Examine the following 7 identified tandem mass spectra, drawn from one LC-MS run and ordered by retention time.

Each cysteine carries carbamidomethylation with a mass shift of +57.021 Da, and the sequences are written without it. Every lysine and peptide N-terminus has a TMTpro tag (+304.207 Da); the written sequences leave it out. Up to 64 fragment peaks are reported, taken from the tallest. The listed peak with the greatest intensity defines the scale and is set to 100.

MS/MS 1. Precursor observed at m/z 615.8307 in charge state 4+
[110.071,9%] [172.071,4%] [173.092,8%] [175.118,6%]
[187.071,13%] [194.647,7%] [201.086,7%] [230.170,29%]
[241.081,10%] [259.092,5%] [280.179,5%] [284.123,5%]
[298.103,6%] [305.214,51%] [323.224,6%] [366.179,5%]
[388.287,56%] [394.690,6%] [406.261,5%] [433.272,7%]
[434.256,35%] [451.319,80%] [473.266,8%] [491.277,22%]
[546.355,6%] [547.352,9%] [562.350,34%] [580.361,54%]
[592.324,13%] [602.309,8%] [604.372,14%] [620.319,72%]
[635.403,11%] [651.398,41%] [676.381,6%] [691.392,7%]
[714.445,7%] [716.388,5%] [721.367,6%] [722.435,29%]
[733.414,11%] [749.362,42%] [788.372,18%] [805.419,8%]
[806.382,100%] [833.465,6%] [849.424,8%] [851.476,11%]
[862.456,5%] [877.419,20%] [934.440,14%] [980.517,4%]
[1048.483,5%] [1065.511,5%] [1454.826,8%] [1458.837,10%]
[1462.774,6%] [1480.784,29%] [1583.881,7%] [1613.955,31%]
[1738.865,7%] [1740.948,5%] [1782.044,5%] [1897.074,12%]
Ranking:
  EGEEGAGNKEEAAEK (very high)
Error: -1.0 ppm
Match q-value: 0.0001
From protein: Protein PBDC1 (Pbdc1, Q9D0B6)
Taxon: Mus musculus
Precursor neutral mass: 2459.294 Da
Fragment assignments:
[110.071,9%](unknown) [172.071,4%](int(GN)) [173.092,8%](int(EA-CO)) [175.118,6%](unknown)
[187.071,13%](int(GE)) [194.647,7%](unknown) [201.086,7%](int(EA)) [230.170,29%](unknown)
[241.081,10%](int(EE-H2O)) [259.092,5%](int(EE)) [280.179,5%](unknown) [284.123,5%](unknown)
[298.103,6%](unknown) [305.214,51%](tag ion) [323.224,6%](unknown) [366.179,5%](unknown)
[388.287,56%](unknown) [394.690,6%](unknown) [406.261,5%](a1) [433.272,7%](unknown)
[434.256,35%](b1) [451.319,80%](y1) [473.266,8%](b2-H2O) [491.277,22%](b2)
[546.355,6%](unknown) [547.352,9%](int(NK)) [562.350,34%](y2-H2O) [580.361,54%](y2)
[592.324,13%](a3) [602.309,8%](b3-H2O) [604.372,14%](int(GNK)) [620.319,72%](b3)
[635.403,11%](unknown) [651.398,41%](y3) [676.381,6%](unknown) [691.392,7%](int(KEE))
[714.445,7%](unknown) [716.388,5%](unknown) [721.367,6%](a4) [722.435,29%](y4)
[733.414,11%](int(GNKE)) [749.362,42%](b4) [788.372,18%](b5-H2O) [805.419,8%](b10++)
[806.382,100%](b5) [833.465,6%](y5-H2O) [849.424,8%](a6) [851.476,11%](y5)
[862.456,5%](unknown) [877.419,20%](b6) [934.440,14%](b7) [980.517,4%](y6)
[1048.483,5%](b8) [1065.511,5%](unknown) [1454.826,8%](unknown) [1458.837,10%](unknown)
[1462.774,6%](b9-H2O) [1480.784,29%](b9) [1583.881,7%](y9) [1613.955,31%](unknown)
[1738.865,7%](b11) [1740.948,5%](unknown) [1782.044,5%](unknown) [1897.074,12%](unknown)

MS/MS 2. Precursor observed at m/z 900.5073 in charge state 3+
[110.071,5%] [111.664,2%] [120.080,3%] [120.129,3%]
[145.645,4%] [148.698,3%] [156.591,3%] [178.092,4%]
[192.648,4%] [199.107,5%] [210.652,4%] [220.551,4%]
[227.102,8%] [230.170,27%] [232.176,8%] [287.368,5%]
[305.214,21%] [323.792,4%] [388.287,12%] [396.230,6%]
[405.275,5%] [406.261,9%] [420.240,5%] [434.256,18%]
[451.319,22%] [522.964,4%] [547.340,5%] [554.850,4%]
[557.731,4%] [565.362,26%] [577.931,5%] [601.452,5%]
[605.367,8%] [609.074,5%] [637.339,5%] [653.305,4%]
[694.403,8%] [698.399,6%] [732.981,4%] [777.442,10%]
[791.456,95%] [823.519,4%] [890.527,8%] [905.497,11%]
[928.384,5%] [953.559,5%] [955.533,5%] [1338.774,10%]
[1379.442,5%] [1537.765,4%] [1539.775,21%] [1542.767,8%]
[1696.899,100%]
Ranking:
  ELKETEGWDIVPENK (very high)
Error: +0.1 ppm
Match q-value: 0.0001
Precursor neutral mass: 2698.500 Da
Fragment assignments:
[110.071,5%](unknown) [111.664,2%](unknown) [120.080,3%](unknown) [120.129,3%](unknown)
[145.645,4%](unknown) [148.698,3%](unknown) [156.591,3%](unknown) [178.092,4%](unknown)
[192.648,4%](unknown) [199.107,5%](int(PE-CO)) [210.652,4%](unknown) [220.551,4%](unknown)
[227.102,8%](int(PE)) [230.170,27%](unknown) [232.176,8%](unknown) [287.368,5%](unknown)
[305.214,21%](tag ion) [323.792,4%](unknown) [388.287,12%](unknown) [396.230,6%](y4++)
[405.275,5%](unknown) [406.261,9%](a1) [420.240,5%](unknown) [434.256,18%](b1)
[451.319,22%](y1) [522.964,4%](unknown) [547.340,5%](b2) [554.850,4%](b4++)
[557.731,4%](unknown) [565.362,26%](y2) [577.931,5%](unknown) [601.452,5%](unknown)
[605.367,8%](b5++) [609.074,5%](unknown) [637.339,5%](unknown) [653.305,4%](unknown)
[694.403,8%](y3) [698.399,6%](b7++) [732.981,4%](unknown) [777.442,10%](unknown)
[791.456,95%](y4) [823.519,4%](unknown) [890.527,8%](y5) [905.497,11%](b10++)
[928.384,5%](unknown) [953.559,5%](unknown) [955.533,5%](unknown) [1338.774,10%](b6)
[1379.442,5%](unknown) [1537.765,4%](unknown) [1539.775,21%](unknown) [1542.767,8%](unknown)
[1696.899,100%](b9)

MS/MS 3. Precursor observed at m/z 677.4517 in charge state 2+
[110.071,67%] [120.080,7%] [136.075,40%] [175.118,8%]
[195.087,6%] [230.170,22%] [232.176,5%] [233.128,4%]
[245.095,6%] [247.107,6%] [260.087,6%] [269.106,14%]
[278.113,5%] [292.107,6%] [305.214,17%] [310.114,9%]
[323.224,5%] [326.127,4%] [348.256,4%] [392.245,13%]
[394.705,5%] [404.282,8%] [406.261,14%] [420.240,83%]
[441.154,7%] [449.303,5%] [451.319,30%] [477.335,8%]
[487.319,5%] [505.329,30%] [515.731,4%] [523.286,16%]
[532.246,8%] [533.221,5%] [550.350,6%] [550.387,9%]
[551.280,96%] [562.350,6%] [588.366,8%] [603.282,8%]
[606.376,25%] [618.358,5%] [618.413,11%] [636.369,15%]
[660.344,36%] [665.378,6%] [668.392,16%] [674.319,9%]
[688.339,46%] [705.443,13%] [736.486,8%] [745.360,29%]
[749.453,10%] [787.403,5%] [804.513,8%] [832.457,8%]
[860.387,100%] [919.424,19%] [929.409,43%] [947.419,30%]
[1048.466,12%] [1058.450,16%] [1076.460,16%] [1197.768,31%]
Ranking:
  SLLSVVK (high)
Error: +0.0 ppm
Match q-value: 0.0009
From protein: Interferon gamma receptor 1 (Ifngr1, P15261)
Taxon: Mus musculus
Precursor neutral mass: 1352.889 Da
Fragment assignments:
[110.071,67%](unknown) [120.080,7%](unknown) [136.075,40%](unknown) [175.118,8%](unknown)
[195.087,6%](unknown) [230.170,22%](unknown) [232.176,5%](unknown) [233.128,4%](unknown)
[245.095,6%](unknown) [247.107,6%](unknown) [260.087,6%](unknown) [269.106,14%](unknown)
[278.113,5%](unknown) [292.107,6%](unknown) [305.214,17%](tag ion) [310.114,9%](unknown)
[323.224,5%](unknown) [326.127,4%](unknown) [348.256,4%](unknown) [392.245,13%](b1)
[394.705,5%](unknown) [404.282,8%](unknown) [406.261,14%](unknown) [420.240,83%](unknown)
[441.154,7%](unknown) [449.303,5%](unknown) [451.319,30%](y1) [477.335,8%](a2)
[487.319,5%](b2-H2O) [505.329,30%](b2) [515.731,4%](unknown) [523.286,16%](unknown)
[532.246,8%](unknown) [533.221,5%](unknown) [550.350,6%](unknown) [550.387,9%](y2)
[551.280,96%](unknown) [562.350,6%](unknown) [588.366,8%](unknown) [603.282,8%](unknown)
[606.376,25%](unknown) [618.358,5%](unknown) [618.413,11%](b3) [636.369,15%](unknown)
[660.344,36%](unknown) [665.378,6%](unknown) [668.392,16%](unknown) [674.319,9%](unknown)
[688.339,46%](unknown) [705.443,13%](b4) [736.486,8%](y4) [745.360,29%](unknown)
[749.453,10%](unknown) [787.403,5%](unknown) [804.513,8%](b5) [832.457,8%](unknown)
[860.387,100%](unknown) [919.424,19%](unknown) [929.409,43%](unknown) [947.419,30%](unknown)
[1048.466,12%](unknown) [1058.450,16%](unknown) [1076.460,16%](unknown) [1197.768,31%](unknown)

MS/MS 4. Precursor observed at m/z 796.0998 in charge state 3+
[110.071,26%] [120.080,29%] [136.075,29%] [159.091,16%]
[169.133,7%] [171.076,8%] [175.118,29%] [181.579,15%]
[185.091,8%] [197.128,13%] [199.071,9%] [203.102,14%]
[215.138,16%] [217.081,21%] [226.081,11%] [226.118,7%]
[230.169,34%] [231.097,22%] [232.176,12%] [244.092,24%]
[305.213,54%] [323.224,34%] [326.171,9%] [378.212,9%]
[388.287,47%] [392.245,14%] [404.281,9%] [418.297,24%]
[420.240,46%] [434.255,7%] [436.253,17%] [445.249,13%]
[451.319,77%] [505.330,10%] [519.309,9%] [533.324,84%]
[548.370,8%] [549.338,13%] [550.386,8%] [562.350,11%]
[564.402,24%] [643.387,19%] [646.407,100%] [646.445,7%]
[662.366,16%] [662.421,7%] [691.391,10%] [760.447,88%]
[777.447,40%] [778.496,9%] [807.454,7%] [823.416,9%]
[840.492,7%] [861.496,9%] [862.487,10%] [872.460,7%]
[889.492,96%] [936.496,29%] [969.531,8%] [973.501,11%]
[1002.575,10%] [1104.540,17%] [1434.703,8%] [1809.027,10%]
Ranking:
  DLLNELGSTKEELTES (very high)
Error: +0.2 ppm
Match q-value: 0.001
From protein: WD repeat-containing protein 11 (Wdr11, Q8K1X1)
Taxon: Mus musculus
Precursor neutral mass: 2385.278 Da
Fragment assignments:
[110.071,26%](unknown) [120.080,29%](unknown) [136.075,29%](unknown) [159.091,16%](unknown)
[169.133,7%](unknown) [171.076,8%](unknown) [175.118,29%](unknown) [181.579,15%](unknown)
[185.091,8%](unknown) [197.128,13%](unknown) [199.071,9%](unknown) [203.102,14%](unknown)
[215.138,16%](unknown) [217.081,21%](y2-H2O) [226.081,11%](unknown) [226.118,7%](unknown)
[230.169,34%](unknown) [231.097,22%](unknown) [232.176,12%](unknown) [244.092,24%](unknown)
[305.213,54%](tag ion) [323.224,34%](unknown) [326.171,9%](unknown) [378.212,9%](unknown)
[388.287,47%](unknown) [392.245,14%](a1) [404.281,9%](unknown) [418.297,24%](unknown)
[420.240,46%](b1) [434.255,7%](unknown) [436.253,17%](unknown) [445.249,13%](unknown)
[451.319,77%](unknown) [505.330,10%](a2) [519.309,9%](unknown) [533.324,84%](b2)
[548.370,8%](unknown) [549.338,13%](unknown) [550.386,8%](unknown) [562.350,11%](unknown)
[564.402,24%](unknown) [643.387,19%](unknown) [646.407,100%](b3) [646.445,7%](unknown)
[662.366,16%](unknown) [662.421,7%](unknown) [691.391,10%](int(KEE)) [760.447,88%](b4)
[777.447,40%](unknown) [778.496,9%](unknown) [807.454,7%](unknown) [823.416,9%](unknown)
[840.492,7%](b10++) [861.496,9%](a5) [862.487,10%](unknown) [872.460,7%](b5-NH3)
[889.492,96%](b5) [936.496,29%](unknown) [969.531,8%](b12++) [973.501,11%](unknown)
[1002.575,10%](b6) [1104.540,17%](unknown) [1434.703,8%](unknown) [1809.027,10%](b11)

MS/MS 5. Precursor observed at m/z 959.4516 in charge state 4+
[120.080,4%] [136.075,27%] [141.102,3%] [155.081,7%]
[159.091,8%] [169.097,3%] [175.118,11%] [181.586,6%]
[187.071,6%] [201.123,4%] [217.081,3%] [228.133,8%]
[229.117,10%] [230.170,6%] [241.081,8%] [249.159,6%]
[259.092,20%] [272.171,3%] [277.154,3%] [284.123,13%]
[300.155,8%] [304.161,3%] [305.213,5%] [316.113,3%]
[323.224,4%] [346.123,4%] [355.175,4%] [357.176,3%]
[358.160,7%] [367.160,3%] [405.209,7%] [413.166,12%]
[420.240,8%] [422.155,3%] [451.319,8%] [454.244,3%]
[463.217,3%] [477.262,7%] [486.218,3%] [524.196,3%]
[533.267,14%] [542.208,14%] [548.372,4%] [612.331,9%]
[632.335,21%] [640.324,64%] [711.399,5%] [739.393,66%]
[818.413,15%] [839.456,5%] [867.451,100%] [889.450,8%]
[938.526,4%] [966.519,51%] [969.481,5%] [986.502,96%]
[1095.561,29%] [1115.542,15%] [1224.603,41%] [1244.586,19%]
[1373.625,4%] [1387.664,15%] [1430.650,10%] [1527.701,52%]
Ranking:
  DGYVQVEEYIADLYSEEPGEEEPAWVQTER (very high)
Error: +0.4 ppm
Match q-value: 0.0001
From protein: Reticulocalbin-3 (Rcn3, Q8BH97)
Taxon: Mus musculus
Precursor neutral mass: 3833.777 Da
Fragment assignments:
[120.080,4%](unknown) [136.075,27%](imm(Y)) [141.102,3%](int(PA-CO)) [155.081,7%](int(PG))
[159.091,8%](imm(W)) [169.097,3%](int(PA)) [175.118,11%](y1) [181.586,6%](unknown)
[187.071,6%](int(AD)) [201.123,4%](int(VE-CO)) [217.081,3%](int(SE)) [228.133,8%](int(VQ))
[229.117,10%](int(VE)) [230.170,6%](unknown) [241.081,8%](int(EE-H2O)) [249.159,6%](int(YI-CO))
[259.092,20%](int(EE)) [272.171,3%](unknown) [277.154,3%](int(YI)) [284.123,13%](int(EPG))
[300.155,8%](int(IAD)) [304.161,3%](y2) [305.213,5%](tag ion) [316.113,3%](int(GEE))
[323.224,4%](unknown) [346.123,4%](int(SEE)) [355.175,4%](int(PAW)) [357.176,3%](int(QVE))
[358.160,7%](int(VEE)) [367.160,3%](unknown) [405.209,7%](y3) [413.166,12%](int(EEPG))
[420.240,8%](b1) [422.155,3%](int(EEY)) [451.319,8%](unknown) [454.244,3%](int(PAWV))
[463.217,3%](int(YIAD)) [477.262,7%](b2) [486.218,3%](int(QVEE)) [524.196,3%](unknown)
[533.267,14%](y4) [542.208,14%](int(PGEEE)) [548.372,4%](unknown) [612.331,9%](a3)
[632.335,21%](y5) [640.324,64%](b3) [711.399,5%](a4) [739.393,66%](b4)
[818.413,15%](y6) [839.456,5%](a5) [867.451,100%](b5) [889.450,8%](y7)
[938.526,4%](a6) [966.519,51%](b6) [969.481,5%](y8-NH3) [986.502,96%](y8)
[1095.561,29%](b7) [1115.542,15%](y9) [1224.603,41%](b8) [1244.586,19%](y10)
[1373.625,4%](y11) [1387.664,15%](b9) [1430.650,10%](y12) [1527.701,52%](y13)

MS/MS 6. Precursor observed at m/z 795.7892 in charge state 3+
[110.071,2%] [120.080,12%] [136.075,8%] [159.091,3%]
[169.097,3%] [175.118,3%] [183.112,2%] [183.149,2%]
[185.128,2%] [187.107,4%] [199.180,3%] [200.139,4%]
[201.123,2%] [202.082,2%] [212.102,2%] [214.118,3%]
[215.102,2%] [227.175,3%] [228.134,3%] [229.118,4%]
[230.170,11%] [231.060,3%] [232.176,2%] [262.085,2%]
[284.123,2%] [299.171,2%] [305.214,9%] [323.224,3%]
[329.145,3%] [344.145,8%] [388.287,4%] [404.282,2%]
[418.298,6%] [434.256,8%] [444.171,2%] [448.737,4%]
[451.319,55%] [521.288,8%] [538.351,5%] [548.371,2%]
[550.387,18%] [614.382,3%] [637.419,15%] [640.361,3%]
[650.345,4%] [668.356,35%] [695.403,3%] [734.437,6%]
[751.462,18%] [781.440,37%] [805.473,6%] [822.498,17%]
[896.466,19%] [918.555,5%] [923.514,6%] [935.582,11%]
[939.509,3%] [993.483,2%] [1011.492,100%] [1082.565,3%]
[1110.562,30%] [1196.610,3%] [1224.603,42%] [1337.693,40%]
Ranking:
  ESFLDDVNLILANSVK (very high)
Error: +0.4 ppm
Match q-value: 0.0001
From protein: Transcription initiation factor TFIID subunit 1 (Taf1, Q80UV9)
Taxon: Mus musculus
Precursor neutral mass: 2384.346 Da
Fragment assignments:
[110.071,2%](unknown) [120.080,12%](imm(F)) [136.075,8%](unknown) [159.091,3%](unknown)
[169.097,3%](int(SV-H2O)) [175.118,3%](unknown) [183.112,2%](unknown) [183.149,2%](unknown)
[185.128,2%](int(LA)) [187.107,4%](int(SV)) [199.180,3%](int(LI-CO)) [200.139,4%](int(NL-CO))
[201.123,2%](int(LD-CO)) [202.082,2%](int(NS)) [212.102,2%](unknown) [214.118,3%](int(VN))
[215.102,2%](int(DV)) [227.175,3%](int(LI)) [228.134,3%](int(NL)) [229.118,4%](int(LD))
[230.170,11%](unknown) [231.060,3%](int(DD)) [232.176,2%](unknown) [262.085,2%](unknown)
[284.123,2%](unknown) [299.171,2%](int(LAN)) [305.214,9%](tag ion) [323.224,3%](unknown)
[329.145,3%](int(DVN)) [344.145,8%](int(LDD)) [388.287,4%](unknown) [404.282,2%](unknown)
[418.298,6%](unknown) [434.256,8%](b1) [444.171,2%](int(DDVN)) [448.737,4%](unknown)
[451.319,55%](y1) [521.288,8%](b2) [538.351,5%](unknown) [548.371,2%](unknown)
[550.387,18%](y2) [614.382,3%](unknown) [637.419,15%](y3) [640.361,3%](a3)
[650.345,4%](b3-H2O) [668.356,35%](b3) [695.403,3%](unknown) [734.437,6%](y4-NH3)
[751.462,18%](y4) [781.440,37%](b4) [805.473,6%](y5-NH3) [822.498,17%](y5)
[896.466,19%](b5) [918.555,5%](y6-NH3) [923.514,6%](unknown) [935.582,11%](y6)
[939.509,3%](unknown) [993.483,2%](b6-H2O) [1011.492,100%](b6) [1082.565,3%](a7)
[1110.562,30%](b7) [1196.610,3%](a8) [1224.603,42%](b8) [1337.693,40%](b9)

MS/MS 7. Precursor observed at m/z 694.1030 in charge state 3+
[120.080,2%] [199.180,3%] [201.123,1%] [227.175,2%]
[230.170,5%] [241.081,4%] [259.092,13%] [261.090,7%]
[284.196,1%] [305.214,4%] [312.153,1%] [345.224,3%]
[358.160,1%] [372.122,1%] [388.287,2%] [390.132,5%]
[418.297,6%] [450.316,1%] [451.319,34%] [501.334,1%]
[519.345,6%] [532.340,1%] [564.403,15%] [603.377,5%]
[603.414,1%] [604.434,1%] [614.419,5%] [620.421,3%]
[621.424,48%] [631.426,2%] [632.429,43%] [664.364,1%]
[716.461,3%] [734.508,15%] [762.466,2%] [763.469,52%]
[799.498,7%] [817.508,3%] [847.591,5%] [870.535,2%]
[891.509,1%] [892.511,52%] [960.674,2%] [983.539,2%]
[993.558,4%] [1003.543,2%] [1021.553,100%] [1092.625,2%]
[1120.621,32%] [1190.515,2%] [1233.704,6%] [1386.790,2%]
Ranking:
  LTLMEEVLLLGLK (very high)
Error: -0.1 ppm
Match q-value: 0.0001
Precursor neutral mass: 2079.287 Da
Fragment assignments:
[120.080,2%](unknown) [199.180,3%](int(LL-CO)) [201.123,1%](unknown) [227.175,2%](int(LL))
[230.170,5%](unknown) [241.081,4%](int(EE-H2O)) [259.092,13%](int(EE)) [261.090,7%](int(ME))
[284.196,1%](int(LLG)) [305.214,4%](tag ion) [312.153,1%](unknown) [345.224,3%](unknown)
[358.160,1%](int(EEV)) [372.122,1%](int(MEE-H2O)) [388.287,2%](unknown) [390.132,5%](int(MEE))
[418.297,6%](b1) [450.316,1%](unknown) [451.319,34%](y1) [501.334,1%](b2-H2O)
[519.345,6%](b2) [532.340,1%](unknown) [564.403,15%](y2) [603.377,5%](unknown)
[603.414,1%](y3-H2O) [604.434,1%](a3) [614.419,5%](b3-H2O) [620.421,3%](unknown)
[621.424,48%](y3) [631.426,2%](unknown) [632.429,43%](b3) [664.364,1%](unknown)
[716.461,3%](unknown) [734.508,15%](y4) [762.466,2%](unknown) [763.469,52%](b4)
[799.498,7%](unknown) [817.508,3%](unknown) [847.591,5%](y5) [870.535,2%](unknown)
[891.509,1%](unknown) [892.511,52%](b5) [960.674,2%](y6) [983.539,2%](unknown)
[993.558,4%](a6) [1003.543,2%](b6-H2O) [1021.553,100%](b6) [1092.625,2%](a7)
[1120.621,32%](b7) [1190.515,2%](unknown) [1233.704,6%](b8) [1386.790,2%](unknown)

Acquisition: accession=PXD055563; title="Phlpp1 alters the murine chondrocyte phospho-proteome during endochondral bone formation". Biological source: Mus musculus. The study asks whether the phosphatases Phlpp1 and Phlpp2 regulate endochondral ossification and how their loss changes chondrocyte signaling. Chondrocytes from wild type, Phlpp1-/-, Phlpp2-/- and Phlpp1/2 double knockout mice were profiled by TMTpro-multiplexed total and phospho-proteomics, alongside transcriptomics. Conditions of this sample: material: chondrocytes; extract: total protein (unenriched); fraction: 11. Protein cleavage by trypsin. The measurements were made on Orbitrap Fusion Lumos.